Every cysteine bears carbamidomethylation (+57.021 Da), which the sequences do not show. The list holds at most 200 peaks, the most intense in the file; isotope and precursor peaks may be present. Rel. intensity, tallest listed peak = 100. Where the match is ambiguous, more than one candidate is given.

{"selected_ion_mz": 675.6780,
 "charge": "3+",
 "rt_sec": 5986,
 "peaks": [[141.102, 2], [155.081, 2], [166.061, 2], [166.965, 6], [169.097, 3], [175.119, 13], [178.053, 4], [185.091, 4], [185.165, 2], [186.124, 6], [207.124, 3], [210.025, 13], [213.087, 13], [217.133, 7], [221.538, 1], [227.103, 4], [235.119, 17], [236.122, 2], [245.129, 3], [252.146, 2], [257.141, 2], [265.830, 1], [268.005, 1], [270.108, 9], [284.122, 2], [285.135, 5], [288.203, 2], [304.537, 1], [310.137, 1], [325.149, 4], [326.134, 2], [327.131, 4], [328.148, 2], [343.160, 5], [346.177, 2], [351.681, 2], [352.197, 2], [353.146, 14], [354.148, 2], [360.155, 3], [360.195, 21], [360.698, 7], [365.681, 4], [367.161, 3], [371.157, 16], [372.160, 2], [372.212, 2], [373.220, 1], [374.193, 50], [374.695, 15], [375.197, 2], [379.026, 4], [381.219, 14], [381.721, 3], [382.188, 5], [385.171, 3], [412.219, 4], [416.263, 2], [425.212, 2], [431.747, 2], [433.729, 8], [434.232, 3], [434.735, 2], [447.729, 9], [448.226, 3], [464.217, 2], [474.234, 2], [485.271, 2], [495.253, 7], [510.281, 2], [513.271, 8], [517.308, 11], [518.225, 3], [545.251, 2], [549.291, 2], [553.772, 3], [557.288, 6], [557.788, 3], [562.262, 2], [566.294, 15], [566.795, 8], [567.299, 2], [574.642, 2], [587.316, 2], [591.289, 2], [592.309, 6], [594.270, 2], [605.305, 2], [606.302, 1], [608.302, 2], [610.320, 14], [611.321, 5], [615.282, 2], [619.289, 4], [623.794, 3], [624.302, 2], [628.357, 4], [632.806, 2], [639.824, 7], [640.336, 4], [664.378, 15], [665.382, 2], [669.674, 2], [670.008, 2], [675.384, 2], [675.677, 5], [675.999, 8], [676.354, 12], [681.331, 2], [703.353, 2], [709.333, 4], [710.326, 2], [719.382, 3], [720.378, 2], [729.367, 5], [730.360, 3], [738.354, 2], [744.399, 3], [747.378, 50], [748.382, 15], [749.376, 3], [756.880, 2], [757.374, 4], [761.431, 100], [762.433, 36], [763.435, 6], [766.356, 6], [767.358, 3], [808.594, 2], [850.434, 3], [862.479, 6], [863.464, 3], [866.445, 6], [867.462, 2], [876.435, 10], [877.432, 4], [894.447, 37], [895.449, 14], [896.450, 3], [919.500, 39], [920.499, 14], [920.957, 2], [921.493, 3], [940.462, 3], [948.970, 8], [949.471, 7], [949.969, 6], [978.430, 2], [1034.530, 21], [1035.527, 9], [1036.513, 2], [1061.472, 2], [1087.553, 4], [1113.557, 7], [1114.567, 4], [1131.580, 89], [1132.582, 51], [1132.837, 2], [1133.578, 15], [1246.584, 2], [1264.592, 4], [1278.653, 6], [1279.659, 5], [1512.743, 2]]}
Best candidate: KGPETPHFPDGTPFTQIR
Posterior probability: 99%
Runners-up: nothing close
Modifications: none | Elemental formula: C92H137N25O27 | Precursor mass error: +0.3 ppm | Cleavages seen: 16 of 17 | Protein match: Uncharacterized protein (LtaPh_3205800, A0A640KQT1) | Species: Leishmania tarentolae | Order not shown by the fragments: P3-E4
Marked peaks: 155.081: int. GP, 169.097: b2-NH3, 175.119: y1, 185.091: int. PD-CO, 186.124: b2, 207.124: int. PH-CO, 213.087: int. PD, 217.133: int. FP-CO, 227.103: int. PE, 235.119: int. PH, 236.122: int. PH 13C, 245.129: int. FP, 257.141: b5²⁺, 270.108: int. PDG, 284.122: int. GPE, 285.135: int. HF, 288.203: y2, 328.148: int. PET, 346.177: int. TPF, 360.155: int. FPD, 365.681: b7-NH3²⁺, 371.157: int. PDGT, 372.160: int. PDGT 13C, 372.212: y6-H2O²⁺, 374.193: b7²⁺, 374.695: b7²⁺ 13C, 375.197: b7²⁺ 13C2, 381.219: y6²⁺, 381.721: y6²⁺ 13C, 382.188: int. PHF, 385.171: int. GPET, 412.219: b4, 416.263: y3, 431.747: y7²⁺, 447.729: b8²⁺, 448.226: b8²⁺ 13C, 474.234: int. PFTQ, 485.271: a5, 495.253: b5-H2O, 513.271: b5, 517.308: y4, 545.251: b10-NH3²⁺, 553.772: b10²⁺, 557.288: y10-H2O²⁺, 557.788: y10-H2O²⁺ 13C, 562.262: int. PETPH, 566.294: y10²⁺, 566.795: y10²⁺ 13C, 567.299: y10²⁺ 13C2, 587.316: int. PFTQI, 592.309: b6-H2O, 594.270: int. PHFPD, 610.320: b6, 611.321: b6 13C, 615.282: int. PDGTPF, 623.794: b12-H2O²⁺, 624.302: b12-H2O²⁺ 13C, 632.806: b12²⁺, 639.824: y11²⁺, 664.378: y5, 665.382: y5 13C, 669.674: precursor-H2O³⁺, 670.008: precursor-H2O³⁺ 13C, 675.677: precursor³⁺, 681.331: b13²⁺, 709.333: int. PETPHF, 719.382: a7, 729.367: b7-H2O, 744.399: y6-NH3, 747.378: b7, 748.382: b7 13C, 756.880: y13²⁺, 757.374: y13²⁺ 13C, 761.431: y6, 762.433: y6 13C, 763.435: y6 13C2, 862.479: y7, 876.435: b8-H2O, 877.432: b8-H2O 13C, 894.447: b8, 895.449: b8 13C, 896.450: b8 13C2, 919.500: y8, 920.499: y8 13C, 948.970: y17²⁺, 949.471: y17²⁺ 13C, 949.969: y17²⁺ 13C2, 1034.530: y9, 1035.527: y9 13C, 1131.580: y10, 1132.582: y10 13C, 1133.578: y10 13C2, 1246.584: b12-H2O, 1264.592: b12, 1278.653: y11, 1279.659: y11 13C

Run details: Species in the dataset: Leishmania tarentolae and Trypanosoma cruzi cruzi. The protease here was trypsin. MS used: Q Exactive.